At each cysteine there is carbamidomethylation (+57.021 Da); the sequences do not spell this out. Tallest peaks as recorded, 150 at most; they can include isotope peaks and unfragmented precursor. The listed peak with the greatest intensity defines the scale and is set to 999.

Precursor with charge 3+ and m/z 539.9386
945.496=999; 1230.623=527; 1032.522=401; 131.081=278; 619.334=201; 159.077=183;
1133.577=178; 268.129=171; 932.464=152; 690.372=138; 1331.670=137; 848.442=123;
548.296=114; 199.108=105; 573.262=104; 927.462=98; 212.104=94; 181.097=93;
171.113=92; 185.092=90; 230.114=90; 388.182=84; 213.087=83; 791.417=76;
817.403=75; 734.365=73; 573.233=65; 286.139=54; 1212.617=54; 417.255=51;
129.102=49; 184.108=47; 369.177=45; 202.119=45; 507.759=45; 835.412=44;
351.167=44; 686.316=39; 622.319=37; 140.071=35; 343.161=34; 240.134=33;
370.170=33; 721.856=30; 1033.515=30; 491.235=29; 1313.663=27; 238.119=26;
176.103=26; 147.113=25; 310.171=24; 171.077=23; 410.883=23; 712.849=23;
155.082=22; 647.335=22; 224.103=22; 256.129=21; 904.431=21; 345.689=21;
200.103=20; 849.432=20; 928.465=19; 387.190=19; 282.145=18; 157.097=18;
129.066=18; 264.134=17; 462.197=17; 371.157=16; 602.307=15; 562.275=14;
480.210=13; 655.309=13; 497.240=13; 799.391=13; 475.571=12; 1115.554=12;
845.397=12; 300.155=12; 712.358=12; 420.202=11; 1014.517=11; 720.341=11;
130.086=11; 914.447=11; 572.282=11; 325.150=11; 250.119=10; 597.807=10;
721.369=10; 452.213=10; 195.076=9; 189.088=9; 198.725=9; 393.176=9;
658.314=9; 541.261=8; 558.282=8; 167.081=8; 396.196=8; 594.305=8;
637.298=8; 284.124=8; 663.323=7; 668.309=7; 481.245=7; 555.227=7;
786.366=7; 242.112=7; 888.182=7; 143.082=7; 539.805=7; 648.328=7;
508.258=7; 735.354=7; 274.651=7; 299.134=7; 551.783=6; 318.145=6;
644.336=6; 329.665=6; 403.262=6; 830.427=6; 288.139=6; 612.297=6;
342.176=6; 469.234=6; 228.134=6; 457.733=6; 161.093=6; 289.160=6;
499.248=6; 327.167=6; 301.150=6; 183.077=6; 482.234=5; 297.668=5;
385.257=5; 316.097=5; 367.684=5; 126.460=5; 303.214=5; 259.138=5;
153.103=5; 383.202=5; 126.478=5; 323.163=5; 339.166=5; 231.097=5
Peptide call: SAQTPTSPGTAAMNRK
Confidence: 0.99
PTMs: none
Precursor mass error: -0.1 ppm
Matched intensity: 75%
Backbone bonds with an ion: 14 of 15
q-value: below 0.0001
Protein: Histone deacetylase domain-containing protein (SMACR_07369, A0A8S8ZS87)
Position in protein: 1174-1189
Organism: Sordaria macrospora
Measured neutral mass: 1616.794 Da
Residues the ladder does not order: S1-A2
What each peak is: [(147.11, "y1"), (303.21, "y2"), (417.26, "y3"), (548.30, "y4"), (274.65, "y4++"), (619.33, "y5"), (310.17, "y5++"), (690.37, "y6"), (345.69, "y6++"), (791.42, "y7"), (848.44, "y8"), (945.50, "y9"), (1032.52, "y10"), (1133.58, "y11"), (1230.62, "y12"), (1331.67, "y13"), (159.08, "b2"), (388.18, "b4"), (129.10, "y1-H2O"), (130.09, "y1-NH3"), (602.31, "y5-NH3"), (830.43, "y8-H2O"), (1014.52, "y10-H2O"), (507.76, "y10-H2O++"), (1115.55, "y11-H2O"), (558.28, "y11-H2O++"), (1212.62, "y12-H2O"), (1313.66, "y13-H2O"), (721.37, "y14-H2O++"), (721.86, "y14-NH3++"), (370.17, "b4-H2O"), (371.16, "b4-NH3"), (655.31, "b7-H2O"), (131.08, "a2"), (259.14, "a3"), (143.08, "AA internal"), (155.08, "PG internal"), (157.10, "SP-CO internal"), (161.09, "TS-CO internal"), (167.08, "SP-H2O internal"), (171.08, "TS-H2O internal"), (171.11, "TP-CO internal"), (181.10, "TP-H2O internal"), (185.09, "SP internal"), (189.09, "TS internal"), (199.11, "TP internal"), (200.10, "AQ internal"), (202.12, "QT-CO internal"), (212.10, "QT-H2O internal"), (224.10, "SPG-H2O internal"), (230.11, "QT internal"), (238.12, "PGT-H2O internal"), (242.11, "SPG internal"), (256.13, "PGT internal"), (268.13, "PTS-H2O internal"), (282.15, "TPT-H2O internal"), (286.14, "PTS internal"), (300.16, "TPT internal"), (301.15, "AQT internal"), (327.17, "QTP internal"), (343.16, "TSPG internal"), (387.19, "TPTS internal"), (541.26, "PTSPGT internal"), (508.26, "y10-H2O++ isotope")]

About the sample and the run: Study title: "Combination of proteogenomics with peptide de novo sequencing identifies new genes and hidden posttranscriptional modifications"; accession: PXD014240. The material is from Sordaria macrospora. Recorded for this sample: strain: R19027 (wild type); genotype: wild type; genome: PRJNA391581; material: mycelium; time: 7 days; medium: BMM liquid medium; method: trypsin digestion, pH 8. Proteolysis was carried out with trypsin.